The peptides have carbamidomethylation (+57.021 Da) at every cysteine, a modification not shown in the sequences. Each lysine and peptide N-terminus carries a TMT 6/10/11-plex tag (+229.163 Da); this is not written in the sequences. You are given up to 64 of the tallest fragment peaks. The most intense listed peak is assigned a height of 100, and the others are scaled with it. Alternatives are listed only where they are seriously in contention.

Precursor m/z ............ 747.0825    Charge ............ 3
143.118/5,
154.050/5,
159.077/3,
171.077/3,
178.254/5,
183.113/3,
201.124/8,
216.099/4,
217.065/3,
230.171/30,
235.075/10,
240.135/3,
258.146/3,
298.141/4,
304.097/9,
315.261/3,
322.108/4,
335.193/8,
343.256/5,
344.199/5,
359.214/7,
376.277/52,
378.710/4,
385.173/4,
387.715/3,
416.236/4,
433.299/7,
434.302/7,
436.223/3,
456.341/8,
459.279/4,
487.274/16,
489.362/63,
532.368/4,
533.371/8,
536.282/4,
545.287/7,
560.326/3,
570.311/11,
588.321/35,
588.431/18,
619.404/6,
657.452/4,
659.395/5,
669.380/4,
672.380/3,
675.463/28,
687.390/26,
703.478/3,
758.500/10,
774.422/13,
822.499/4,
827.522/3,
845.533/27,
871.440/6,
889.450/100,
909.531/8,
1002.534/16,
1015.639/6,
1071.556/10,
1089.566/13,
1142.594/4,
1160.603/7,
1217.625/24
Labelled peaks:
376.277 → y1
489.362 → y2
588.431 → y3
675.463 → y4
822.499 → y5
909.531 → y6
359.214 → b1
416.236 → b2
487.274 → b3
588.321 → b4
687.390 → b5
774.422 → b6
889.450 → b7
1002.534 → b8
1089.566 → b9
1160.603 → b10
1217.625 → b11
657.452 → y4-H2O
758.500 → y5-CH4SO
845.533 → y6-CH4SO
1015.639 → y8-CH4SO
570.311 → b4-H2O
669.380 → b5-H2O
871.440 → b7-H2O
1071.556 → b9-H2O
1142.594 → b10-H2O
459.279 → a3
560.326 → a4
659.395 → a5
159.077 → internal SA
183.113 → internal TV-H2O
201.124 → internal TV
216.099 → internal SAG
217.065 → internal SM(+15.99)-H2O
235.075 → internal SM(+15.99)
240.135 → internal GIS-H2O
258.146 → internal GIS
304.097 → internal SM(+15.99)S-H2O
322.108 → internal SM(+15.99)S
230.171 → cleaved tag
Candidate: EGATVSDISAGISM(+15.99)SVIK - very high, 99%
Mods: oxidation on M14
Calculated monoisotopic mass: 2238.2183 Da
Cleavages seen: 17 of 17
From protein: CoA-substrate-specific enzyme activase (Dhaf_2933, B8FYN3)
Organism: Desulfitobacterium hafniense
Precursor neutral mass: 2238.226 Da

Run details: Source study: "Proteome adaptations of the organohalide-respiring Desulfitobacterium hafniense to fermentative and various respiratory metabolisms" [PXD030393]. Biological source: Desulfitobacterium hafniense DCB-2. The peptides come from proteins digested with trypsin. Data were collected with HCD fragmentation on Orbitrap Fusion Lumos.